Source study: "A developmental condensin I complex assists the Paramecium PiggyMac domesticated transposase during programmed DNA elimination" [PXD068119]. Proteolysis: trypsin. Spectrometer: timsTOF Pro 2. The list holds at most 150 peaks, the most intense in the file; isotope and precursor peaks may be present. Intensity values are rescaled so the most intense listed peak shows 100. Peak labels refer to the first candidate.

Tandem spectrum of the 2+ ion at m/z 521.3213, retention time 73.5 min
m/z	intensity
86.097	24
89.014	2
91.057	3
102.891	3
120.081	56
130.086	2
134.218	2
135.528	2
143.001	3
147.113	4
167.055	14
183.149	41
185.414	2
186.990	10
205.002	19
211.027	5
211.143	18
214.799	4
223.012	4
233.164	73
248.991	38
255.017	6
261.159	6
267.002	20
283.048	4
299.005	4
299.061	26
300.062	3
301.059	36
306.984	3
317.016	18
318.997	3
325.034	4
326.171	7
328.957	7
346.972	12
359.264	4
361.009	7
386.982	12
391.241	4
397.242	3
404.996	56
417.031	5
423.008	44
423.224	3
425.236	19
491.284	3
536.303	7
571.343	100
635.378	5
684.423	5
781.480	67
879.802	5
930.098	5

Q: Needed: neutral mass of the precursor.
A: From (m/z − 1.00728) × 2 we get 1040.628 Da.

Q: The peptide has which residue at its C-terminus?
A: K (lysine).

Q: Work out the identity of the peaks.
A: y1 = 147.11, y3 = 359.26, y5 = 571.34, y6 = 684.42, y7 = 781.48, y7++ = 391.24, b2 = 261.16, y1-NH3 = 130.09, a2 = 233.16, int LP-CO = 183.15, int LP = 211.14, int LPD = 326.17, int PLPD = 423.22, int PDLV = 425.24, int PLPDL = 536.30, int PLPDLV = 635.38, immonium L/I = 86.10, immonium F = 120.08

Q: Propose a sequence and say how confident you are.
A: FLPLPDLVK
Reliability: fairly confident, 95%
Also possible: n/a